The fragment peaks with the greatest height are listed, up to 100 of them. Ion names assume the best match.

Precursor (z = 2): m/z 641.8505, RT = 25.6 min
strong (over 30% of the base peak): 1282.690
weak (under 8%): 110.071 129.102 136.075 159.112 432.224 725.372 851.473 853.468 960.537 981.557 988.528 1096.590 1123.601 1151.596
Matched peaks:
| m/z | ion |
|---|---|
| 432.224 | y(3)+ |
| 725.372 | y(6)+ |
| 853.468 | y(7)+ |
| 981.557 | y(8)+ |
| 1096.590 | y(9)+ |
| 851.473 | b(8)+ |
| 988.528 | b(9)+ |
| 1151.596 | b(10)+ |
| 159.112 | a(2)+ |
| 960.537 | a(9)+ |
| 1123.601 | a(10)+ |
| 1282.690 | precursor+ |
| 110.071 | imm(H) |
| 136.075 | imm(Y) |
Leading candidate: SVDKKGHVHYL - very strong, 99%
Modifications: none
Monoisotopic mass: 1281.6830 Da
Bond coverage: 7 of 10

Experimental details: The material is from Homo sapiens. Sample details: run type: fraction series; strain: SK-N-MC expressing HLA-A*02:01; material: cells; health: Ewing sarcoma; treatment: untreated; extract: HLA class I peptides (bb7.2 immunoprecipitation); fraction: 5. The peptides were analyzed without enzymatic digestion. Instrument for these spectra: Orbitrap Fusion.